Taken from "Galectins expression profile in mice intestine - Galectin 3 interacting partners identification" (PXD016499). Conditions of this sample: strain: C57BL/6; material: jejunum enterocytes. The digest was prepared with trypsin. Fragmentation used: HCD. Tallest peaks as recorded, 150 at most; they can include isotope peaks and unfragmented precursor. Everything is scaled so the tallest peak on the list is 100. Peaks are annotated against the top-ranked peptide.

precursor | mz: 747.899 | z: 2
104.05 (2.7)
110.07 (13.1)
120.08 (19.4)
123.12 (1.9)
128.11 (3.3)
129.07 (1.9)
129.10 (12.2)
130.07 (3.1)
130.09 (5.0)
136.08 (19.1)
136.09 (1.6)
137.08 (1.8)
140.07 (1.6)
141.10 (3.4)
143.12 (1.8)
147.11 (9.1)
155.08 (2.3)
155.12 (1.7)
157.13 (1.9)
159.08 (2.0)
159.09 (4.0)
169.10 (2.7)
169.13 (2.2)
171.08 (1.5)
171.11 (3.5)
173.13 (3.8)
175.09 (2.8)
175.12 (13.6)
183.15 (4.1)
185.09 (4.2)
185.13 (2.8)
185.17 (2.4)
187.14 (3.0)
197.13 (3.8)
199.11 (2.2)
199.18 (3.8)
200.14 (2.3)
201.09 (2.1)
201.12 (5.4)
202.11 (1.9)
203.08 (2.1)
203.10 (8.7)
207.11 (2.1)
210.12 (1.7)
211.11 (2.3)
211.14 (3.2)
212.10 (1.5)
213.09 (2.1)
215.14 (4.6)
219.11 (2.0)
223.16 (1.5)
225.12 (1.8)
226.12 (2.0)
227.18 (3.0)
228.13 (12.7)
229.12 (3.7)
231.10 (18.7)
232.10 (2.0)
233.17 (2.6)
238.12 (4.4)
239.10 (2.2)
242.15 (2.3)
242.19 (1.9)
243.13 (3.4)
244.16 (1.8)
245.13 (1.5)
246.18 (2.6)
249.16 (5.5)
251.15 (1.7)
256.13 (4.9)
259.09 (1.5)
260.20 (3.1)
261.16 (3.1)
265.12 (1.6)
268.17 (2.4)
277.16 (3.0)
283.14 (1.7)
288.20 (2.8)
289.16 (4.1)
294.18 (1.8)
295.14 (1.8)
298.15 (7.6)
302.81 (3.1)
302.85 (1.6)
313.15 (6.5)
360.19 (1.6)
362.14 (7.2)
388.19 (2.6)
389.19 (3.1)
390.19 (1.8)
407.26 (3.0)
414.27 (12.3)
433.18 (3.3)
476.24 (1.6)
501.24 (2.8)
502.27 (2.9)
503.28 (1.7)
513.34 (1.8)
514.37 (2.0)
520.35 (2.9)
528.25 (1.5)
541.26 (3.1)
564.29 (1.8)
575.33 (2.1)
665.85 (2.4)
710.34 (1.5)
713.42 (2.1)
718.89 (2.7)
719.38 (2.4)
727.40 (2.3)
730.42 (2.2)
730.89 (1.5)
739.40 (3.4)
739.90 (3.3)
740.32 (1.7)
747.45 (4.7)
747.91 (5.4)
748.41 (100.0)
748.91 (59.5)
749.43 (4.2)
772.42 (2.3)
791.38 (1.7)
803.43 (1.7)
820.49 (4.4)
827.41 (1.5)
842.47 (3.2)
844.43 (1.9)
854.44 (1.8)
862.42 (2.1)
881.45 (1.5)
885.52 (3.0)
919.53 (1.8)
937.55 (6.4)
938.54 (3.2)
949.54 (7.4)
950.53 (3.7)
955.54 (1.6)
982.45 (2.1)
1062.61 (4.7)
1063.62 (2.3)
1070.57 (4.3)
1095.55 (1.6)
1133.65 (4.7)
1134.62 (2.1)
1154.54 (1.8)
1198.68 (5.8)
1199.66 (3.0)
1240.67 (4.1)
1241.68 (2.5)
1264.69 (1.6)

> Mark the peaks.
immonium F: 120.08
b2: 231.10
y1-H2O: 129.10
y1: 147.11
a2: 203.10
y8: 949.54
b3: 362.14
y1-NH3: 130.09
y10: 1133.65
y9: 1062.61
y7: 820.49
b4: 433.18
y2: 260.20
y3: 407.26
y4: 520.35
immonium M: 104.05
y9 isotope: 1063.62
b2-H2O: 213.09
b2 isotope: 232.10
y2-H2O: 242.19
y11: 1264.69
b5-H2O: 528.25

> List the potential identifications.
  TEMALEATQLFLK, confident

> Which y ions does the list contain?
y1, y2, y3, y4, y7, y8, y9, y10 and y11.

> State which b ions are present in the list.
b2, b3 and b4.

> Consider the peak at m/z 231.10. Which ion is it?
For m/z 231.10, the assignment is b2: the first 2 residues (TE), charge 1+.

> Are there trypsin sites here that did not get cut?
No missed cleavages.